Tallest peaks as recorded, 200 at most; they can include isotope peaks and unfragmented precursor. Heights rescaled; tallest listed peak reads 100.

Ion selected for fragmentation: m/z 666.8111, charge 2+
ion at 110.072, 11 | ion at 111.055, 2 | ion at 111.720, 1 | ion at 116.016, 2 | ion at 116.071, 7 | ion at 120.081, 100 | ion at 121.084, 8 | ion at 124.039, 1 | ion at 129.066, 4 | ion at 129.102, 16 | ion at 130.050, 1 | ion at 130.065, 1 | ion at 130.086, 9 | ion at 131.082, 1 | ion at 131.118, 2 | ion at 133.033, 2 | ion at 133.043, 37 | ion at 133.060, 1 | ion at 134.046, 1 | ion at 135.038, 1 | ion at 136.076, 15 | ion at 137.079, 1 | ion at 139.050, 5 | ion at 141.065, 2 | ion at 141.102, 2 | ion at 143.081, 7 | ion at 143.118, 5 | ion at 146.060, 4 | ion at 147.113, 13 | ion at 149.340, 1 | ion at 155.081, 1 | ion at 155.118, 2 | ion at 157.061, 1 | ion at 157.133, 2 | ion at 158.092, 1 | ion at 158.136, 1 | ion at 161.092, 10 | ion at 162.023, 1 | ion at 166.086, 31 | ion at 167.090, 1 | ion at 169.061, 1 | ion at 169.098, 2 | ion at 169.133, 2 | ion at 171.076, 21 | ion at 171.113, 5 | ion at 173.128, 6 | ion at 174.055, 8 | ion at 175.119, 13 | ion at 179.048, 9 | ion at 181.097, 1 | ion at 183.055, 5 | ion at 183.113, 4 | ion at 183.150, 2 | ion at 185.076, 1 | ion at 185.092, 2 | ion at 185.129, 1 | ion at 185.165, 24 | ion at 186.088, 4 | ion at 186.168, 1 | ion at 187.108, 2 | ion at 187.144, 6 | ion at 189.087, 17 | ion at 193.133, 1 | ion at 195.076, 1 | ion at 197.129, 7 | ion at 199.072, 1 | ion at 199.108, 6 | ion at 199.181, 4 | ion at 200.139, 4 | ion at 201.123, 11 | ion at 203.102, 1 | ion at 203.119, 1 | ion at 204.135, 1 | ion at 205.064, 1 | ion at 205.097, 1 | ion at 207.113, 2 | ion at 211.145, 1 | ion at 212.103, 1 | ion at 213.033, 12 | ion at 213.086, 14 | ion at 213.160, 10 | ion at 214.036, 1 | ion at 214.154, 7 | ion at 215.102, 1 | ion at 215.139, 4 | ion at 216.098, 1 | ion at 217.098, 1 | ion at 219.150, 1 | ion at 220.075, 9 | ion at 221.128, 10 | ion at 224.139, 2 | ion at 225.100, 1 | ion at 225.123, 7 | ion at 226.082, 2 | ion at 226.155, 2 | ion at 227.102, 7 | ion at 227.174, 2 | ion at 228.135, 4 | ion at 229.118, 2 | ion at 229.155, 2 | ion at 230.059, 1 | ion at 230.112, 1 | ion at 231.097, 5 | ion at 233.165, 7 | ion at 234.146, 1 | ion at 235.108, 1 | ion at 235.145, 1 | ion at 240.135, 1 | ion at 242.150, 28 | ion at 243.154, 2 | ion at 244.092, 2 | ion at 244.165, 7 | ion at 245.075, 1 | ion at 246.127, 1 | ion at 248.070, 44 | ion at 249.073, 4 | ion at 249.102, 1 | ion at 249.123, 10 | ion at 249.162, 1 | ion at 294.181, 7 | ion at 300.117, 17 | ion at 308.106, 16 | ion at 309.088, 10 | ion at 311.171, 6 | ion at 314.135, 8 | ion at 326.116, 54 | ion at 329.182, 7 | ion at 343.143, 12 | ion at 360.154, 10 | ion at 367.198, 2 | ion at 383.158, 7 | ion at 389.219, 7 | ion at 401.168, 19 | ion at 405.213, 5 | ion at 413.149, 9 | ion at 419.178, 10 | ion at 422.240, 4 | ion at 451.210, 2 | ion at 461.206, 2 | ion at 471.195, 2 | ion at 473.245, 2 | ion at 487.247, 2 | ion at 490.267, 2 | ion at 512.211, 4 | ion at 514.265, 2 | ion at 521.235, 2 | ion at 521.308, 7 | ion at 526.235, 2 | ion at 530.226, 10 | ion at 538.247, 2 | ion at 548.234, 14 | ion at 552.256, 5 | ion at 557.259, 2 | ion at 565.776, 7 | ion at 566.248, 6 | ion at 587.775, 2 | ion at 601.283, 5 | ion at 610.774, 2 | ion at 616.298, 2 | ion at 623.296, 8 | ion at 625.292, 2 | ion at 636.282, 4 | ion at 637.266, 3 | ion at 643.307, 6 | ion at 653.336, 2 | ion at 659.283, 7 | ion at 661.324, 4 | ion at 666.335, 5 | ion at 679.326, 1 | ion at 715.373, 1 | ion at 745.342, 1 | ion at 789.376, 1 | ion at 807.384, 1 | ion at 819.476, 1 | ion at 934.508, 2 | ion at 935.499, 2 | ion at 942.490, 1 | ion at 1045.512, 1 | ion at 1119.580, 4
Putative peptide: STETFLQLSC(+57.02)F (very strong)
Formula: C59H89N13O20S; Intensity explained: 38%; Bonds covered: 8 of 10; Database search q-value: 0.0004; Protein's organism: Spodoptera frugiperda; Termini: one end was not made by the enzyme; Residues whose order the peaks leave open: S1-T2, E3-T4
Identified fragments: 166.086 y1 +F, 326.116 y2 +C(+57.02), 413.149 y3 +S, 526.235 y4 +L, 189.087 b2 +ST, 419.178 b4 +ET, 566.248 b5 +F, 679.326 b6 +L, 807.384 b7 +Q, 308.106 y2-H2O, 636.282 y5-H2O, 637.266 y5-NH3, 171.076 b2-H2O, 300.117 b3-H2O, 401.168 b4-H2O, 548.234 b5-H2O, 661.324 b6-H2O, 789.376 b7-H2O, 161.092 a2, 538.247 a5, 311.171 QLS-H2O internal, 329.182 QLS internal, 389.219 FLQ internal, 490.267 TFLQ internal, 120.081 imm(F), 133.043 imm(C(cam)), 121.084 imm(F) M+1, 134.046 imm(C(cam)) M+1, 167.090 y1 M+1

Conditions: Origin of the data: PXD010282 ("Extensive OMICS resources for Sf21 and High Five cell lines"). The study's record names Spodoptera frugiperda and Trichoplusia ni. Conditions of this sample: strain: Sf21; material: cells; extract: tryptic peptides, high pH reversed-phase prefractionated; method: MaxQuant Andromeda peak list, HCD FTMS. Digestion of the proteins employed trypsin. These are deconvoluted peaks, so an ion of higher charge, the precursor included, can appear at its 1+ m/z.